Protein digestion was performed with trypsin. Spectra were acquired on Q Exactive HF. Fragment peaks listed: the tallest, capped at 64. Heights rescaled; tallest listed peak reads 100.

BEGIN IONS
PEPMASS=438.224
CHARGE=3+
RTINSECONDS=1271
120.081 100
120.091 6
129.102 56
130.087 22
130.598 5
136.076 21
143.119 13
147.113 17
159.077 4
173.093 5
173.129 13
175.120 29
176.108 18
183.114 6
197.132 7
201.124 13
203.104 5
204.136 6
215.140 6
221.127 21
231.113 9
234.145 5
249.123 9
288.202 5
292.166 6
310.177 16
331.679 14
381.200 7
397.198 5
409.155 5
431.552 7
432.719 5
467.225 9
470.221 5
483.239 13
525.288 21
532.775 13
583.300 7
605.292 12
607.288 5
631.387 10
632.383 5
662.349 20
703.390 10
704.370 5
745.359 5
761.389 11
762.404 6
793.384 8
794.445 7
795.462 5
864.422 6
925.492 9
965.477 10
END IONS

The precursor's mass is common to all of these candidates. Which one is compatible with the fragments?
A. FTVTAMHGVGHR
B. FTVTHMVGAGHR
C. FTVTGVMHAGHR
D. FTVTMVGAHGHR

Option A. The matched b and y ions number 13 for A, 8 for B, 8 for C and 8 for D.

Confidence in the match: high
Annotated peaks: imm. F 120.081; y1 175.120; y5 525.288; a2 221.127; y6 662.349; y6++ 331.679; y10++ 532.775; int. TV 201.124; y9++ 483.239; int. TV-CO 173.129; y9 965.477; b2-H2O 231.113; b2 249.123; y7 793.384; y11++ 583.300; y8 864.422; int. TV-H2O 183.114; y7++ 397.198; y8++ 432.719; int. TA 173.093